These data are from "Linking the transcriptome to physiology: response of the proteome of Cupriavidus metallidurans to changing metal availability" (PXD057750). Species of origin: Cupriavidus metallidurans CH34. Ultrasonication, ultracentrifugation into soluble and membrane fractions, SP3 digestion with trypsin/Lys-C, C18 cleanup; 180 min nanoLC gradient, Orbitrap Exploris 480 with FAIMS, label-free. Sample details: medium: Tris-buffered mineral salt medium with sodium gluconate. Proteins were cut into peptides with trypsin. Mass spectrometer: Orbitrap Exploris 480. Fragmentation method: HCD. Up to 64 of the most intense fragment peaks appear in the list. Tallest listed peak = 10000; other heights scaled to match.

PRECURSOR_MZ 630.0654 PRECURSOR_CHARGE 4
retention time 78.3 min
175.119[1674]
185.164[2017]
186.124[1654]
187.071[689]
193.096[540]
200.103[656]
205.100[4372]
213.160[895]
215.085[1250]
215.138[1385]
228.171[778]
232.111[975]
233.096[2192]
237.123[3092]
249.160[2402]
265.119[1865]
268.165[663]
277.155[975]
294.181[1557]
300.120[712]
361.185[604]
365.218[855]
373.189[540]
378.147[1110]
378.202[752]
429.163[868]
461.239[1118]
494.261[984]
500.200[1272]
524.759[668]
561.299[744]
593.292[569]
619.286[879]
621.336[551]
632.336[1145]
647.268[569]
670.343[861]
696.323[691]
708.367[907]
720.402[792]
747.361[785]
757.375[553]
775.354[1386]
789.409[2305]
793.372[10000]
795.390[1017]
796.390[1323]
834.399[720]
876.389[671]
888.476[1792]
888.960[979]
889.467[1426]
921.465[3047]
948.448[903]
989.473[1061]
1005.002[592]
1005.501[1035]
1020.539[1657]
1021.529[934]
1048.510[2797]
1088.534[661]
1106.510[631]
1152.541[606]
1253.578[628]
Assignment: MTYLTMK[Carbamidomethyl]NSAGEIVKPSDEAFK [fairly high, 85%]
Modified residues: carbamidomethylation on K7 | Monoisotopic mass: 2516.2291 Da | Mass error: +1.3 ppm | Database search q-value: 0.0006 | Source protein: Phosphate-binding protein PstS (pstS, Q1LLB2) | Position in protein: 226-247 | Organism: Cupriavidus metallidurans | Neutral mass: 2516.232 Da | Order not fixed by the main ion series: M1-T2, Y3-L4, T5-M6, N8-I13, S17-D18, F21-K22
Ion assignments: 294.181 y2, 365.218 y3, 494.261 y4, 696.323 y6, 793.372 y7, 921.465 y8, 461.239 y8²⁺, 1020.539 y9, 796.390 y15²⁺, 888.960 y16²⁺, 1005.002 y18²⁺, 670.343 y18³⁺, 233.096 b2, 277.155 y2-NH3, 775.354 y7-H2O, 215.085 b2-H2O, 378.147 b3-H2O, 619.286 b11-H2O²⁺, 205.100 a2, 185.164 IV-CO internal, 187.071 GE internal, 213.160 IV internal, 215.138 LT internal, 228.171 VK internal, 237.123 TY-CO internal, 265.119 TY internal, 300.120 PSD internal, 378.202 TYL internal, 429.163 PSDE internal, 500.200 PSDEA internal, 647.268 PSDEAF internal, 889.467 y16²⁺ M+1, 1005.501 y18²⁺ M+1